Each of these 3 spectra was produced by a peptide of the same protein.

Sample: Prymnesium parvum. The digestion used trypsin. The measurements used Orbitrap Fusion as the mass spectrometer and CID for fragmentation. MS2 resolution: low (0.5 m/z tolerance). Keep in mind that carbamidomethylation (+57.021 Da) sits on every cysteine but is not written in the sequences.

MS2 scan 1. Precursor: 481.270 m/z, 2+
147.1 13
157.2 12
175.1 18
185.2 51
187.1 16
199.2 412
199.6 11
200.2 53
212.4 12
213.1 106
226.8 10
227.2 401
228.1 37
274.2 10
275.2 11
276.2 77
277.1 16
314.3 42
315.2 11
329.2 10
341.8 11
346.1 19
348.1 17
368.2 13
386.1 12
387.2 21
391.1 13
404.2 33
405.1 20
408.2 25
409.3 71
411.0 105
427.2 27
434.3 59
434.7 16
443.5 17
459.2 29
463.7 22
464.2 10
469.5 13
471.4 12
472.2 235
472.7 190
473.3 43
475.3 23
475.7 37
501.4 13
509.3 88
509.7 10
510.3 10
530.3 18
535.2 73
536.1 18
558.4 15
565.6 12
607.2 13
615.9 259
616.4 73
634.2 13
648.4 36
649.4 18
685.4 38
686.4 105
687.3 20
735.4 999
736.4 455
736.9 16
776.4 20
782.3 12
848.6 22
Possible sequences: {"LISLMQEK": "99%"}
Fragment assignments: 276.2 = y2, 404.2 = y3, 535.2 = y4, 648.4 = y5, 735.4 = y6, 848.6 = y7, 227.2 = b2, 314.3 = b3, 427.2 = b4, 686.4 = b6, 387.2 = y3-NH3, 409.3 = b4-H2O, 199.2 = a2, 472.2 = p-H2O²⁺, 536.1 = y4 isotope, 649.4 = y5 isotope, 687.3 = b6 isotope, 736.4 = y6 isotope

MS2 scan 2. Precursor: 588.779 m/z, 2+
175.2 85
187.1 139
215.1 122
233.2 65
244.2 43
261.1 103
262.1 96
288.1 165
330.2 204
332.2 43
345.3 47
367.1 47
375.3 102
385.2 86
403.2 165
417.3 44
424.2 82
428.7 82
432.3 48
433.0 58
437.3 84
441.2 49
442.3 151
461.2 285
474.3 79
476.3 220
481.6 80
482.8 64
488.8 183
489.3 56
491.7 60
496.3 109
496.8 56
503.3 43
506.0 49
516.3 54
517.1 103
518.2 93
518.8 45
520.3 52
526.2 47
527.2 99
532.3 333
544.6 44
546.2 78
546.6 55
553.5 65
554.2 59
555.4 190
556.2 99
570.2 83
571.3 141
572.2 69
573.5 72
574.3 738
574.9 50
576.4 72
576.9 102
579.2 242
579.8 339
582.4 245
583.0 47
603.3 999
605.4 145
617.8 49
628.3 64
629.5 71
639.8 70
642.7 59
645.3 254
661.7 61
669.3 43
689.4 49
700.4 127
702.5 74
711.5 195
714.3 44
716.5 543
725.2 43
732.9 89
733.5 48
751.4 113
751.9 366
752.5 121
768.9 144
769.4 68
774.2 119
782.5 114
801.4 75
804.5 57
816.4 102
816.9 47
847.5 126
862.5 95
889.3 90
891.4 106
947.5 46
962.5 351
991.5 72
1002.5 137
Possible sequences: {"DVDMIAEDIR": "99%"}
Fragment assignments: 175.2 = y1, 288.1 = y2, 403.2 = y3, 532.3 = y4, 603.3 = y5, 716.5 = y6, 847.5 = y7, 962.5 = y8, 215.1 = b2, 330.2 = b3, 461.2 = b4, 574.3 = b5, 645.3 = b6, 774.2 = b7, 889.3 = b8, 1002.5 = b9, 385.2 = y3-H2O, 187.1 = a2, 579.8 = p-H2O²⁺

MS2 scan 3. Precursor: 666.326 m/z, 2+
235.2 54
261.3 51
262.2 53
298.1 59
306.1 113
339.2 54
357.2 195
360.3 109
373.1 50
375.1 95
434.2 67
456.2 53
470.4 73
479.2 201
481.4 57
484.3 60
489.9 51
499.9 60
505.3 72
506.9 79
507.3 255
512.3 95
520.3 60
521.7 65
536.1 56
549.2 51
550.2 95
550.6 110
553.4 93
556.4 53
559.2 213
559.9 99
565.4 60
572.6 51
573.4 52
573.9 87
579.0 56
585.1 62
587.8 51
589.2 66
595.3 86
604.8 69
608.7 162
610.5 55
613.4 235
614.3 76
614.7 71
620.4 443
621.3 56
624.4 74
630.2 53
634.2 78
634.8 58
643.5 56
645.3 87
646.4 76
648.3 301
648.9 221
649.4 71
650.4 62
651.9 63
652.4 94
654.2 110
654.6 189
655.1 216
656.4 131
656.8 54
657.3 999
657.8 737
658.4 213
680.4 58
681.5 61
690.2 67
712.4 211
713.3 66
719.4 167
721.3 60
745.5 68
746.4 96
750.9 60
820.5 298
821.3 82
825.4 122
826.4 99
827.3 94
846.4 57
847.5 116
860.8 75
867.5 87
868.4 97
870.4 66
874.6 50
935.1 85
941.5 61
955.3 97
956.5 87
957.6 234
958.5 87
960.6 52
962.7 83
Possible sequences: {"DVCHTVIFANR": "99%"}
Fragment assignments: 360.3 = y3, 507.3 = y4, 620.4 = y5, 719.4 = y6, 820.5 = y7, 957.6 = y8, 375.1 = b3, 512.3 = b4, 613.4 = b5, 712.4 = b6, 825.4 = b7, 357.2 = b3-H2O, 595.3 = b5-H2O, 484.3 = a4, 657.3 = p-H2O²⁺, 614.3 = b5 isotope, 621.3 = y5 isotope, 713.3 = b6 isotope, 821.3 = y7 isotope, 958.5 = y8 isotope

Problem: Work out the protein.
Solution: RNA helicase (AB1Y20_017704, A0AB34JP82).

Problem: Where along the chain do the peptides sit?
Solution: LISLMQEK (345-352), DVCHTVIFANR (356-366), DVDMIAEDIR (369-378).

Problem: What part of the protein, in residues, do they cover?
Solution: That is 29 of 618 residues, so 5%.